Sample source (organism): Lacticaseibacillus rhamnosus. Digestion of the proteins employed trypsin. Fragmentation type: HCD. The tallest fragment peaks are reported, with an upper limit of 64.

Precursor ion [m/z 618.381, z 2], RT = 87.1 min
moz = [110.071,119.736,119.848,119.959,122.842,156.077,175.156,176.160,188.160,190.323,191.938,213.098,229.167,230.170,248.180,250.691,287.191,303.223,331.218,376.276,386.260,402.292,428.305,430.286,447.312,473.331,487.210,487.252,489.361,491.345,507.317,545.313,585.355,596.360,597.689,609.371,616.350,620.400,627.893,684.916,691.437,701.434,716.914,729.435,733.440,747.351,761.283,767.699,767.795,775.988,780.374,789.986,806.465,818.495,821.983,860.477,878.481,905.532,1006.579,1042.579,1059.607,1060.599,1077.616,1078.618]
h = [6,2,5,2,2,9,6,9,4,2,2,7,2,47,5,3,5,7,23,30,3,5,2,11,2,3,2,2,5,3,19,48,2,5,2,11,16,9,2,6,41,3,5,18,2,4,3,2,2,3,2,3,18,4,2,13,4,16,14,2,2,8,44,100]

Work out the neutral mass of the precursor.
Taking the proton mass 1.00728 off the m/z and then multiplying by 2 gives 1234.747 Da.

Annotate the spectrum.
y1 +K[TMT6plex] at 376.276, y2 +M at 507.317, y3 +L at 620.400, y4 +A at 691.437, y5 +D at 806.465, y6 +V at 905.532, b1 +[TMT6plex]-T at 331.218, b2 +V at 430.286, b3 +D at 545.313, b4 +A at 616.350, b5 +L at 729.435, b6 +M at 860.477, a1 at 303.223, a2 at 402.292, a5 at 701.434, p-H2O++ at 609.371, whole tag at 230.170

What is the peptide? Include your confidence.
* [TMT6plex]-TVDALMK[TMT6plex] (confidence 0.90)